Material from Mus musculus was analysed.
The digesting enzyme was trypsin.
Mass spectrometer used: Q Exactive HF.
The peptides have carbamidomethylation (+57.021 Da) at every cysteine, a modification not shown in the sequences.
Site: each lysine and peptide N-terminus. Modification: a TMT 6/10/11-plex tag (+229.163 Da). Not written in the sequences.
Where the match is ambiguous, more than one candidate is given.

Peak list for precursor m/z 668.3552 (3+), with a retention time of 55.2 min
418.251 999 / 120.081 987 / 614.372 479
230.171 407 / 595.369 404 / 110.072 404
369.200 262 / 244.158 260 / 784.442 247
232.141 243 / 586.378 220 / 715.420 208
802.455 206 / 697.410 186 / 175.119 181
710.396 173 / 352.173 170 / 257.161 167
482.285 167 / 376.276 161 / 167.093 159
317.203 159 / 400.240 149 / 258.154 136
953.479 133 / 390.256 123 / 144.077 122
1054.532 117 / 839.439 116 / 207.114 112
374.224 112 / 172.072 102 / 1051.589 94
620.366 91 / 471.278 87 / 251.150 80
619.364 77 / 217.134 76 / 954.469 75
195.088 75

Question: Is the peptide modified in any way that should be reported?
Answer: Modifications to report: none.

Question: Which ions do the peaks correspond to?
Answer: 175.119 [y1]; 232.141 [y2]; 369.200 [y3]; 482.285 [y4]; 595.369 [y5]; 710.396 [y6]; 839.439 [y7]; 953.479 [y8]; 1054.532 [y9]; 317.203 [b1]; 418.251 [b2]; 614.372 [b4]; 715.420 [b5]; 802.455 [b6]; 352.173 [y3-NH3]; 400.240 [b2-H2O]; 697.410 [b5-H2O]; 784.442 [b6-H2O]; 390.256 [a2]; 586.378 [a4]; 167.093 [internal HG-CO]; 195.088 [internal HG]; 251.150 [internal LH]; 110.072 [imm(H)]; 120.081 [imm(F)]; 230.171 [cleaved tag]

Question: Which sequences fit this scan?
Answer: STPVTSFTNEDLLHGR
Reliability: 99%

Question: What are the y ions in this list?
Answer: y1, y2, y3, y4, y5, y6, y7, y8 and y9.

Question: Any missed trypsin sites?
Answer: Missed cleavages: none.

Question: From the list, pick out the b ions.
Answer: b1, b2, b4, b5 and b6.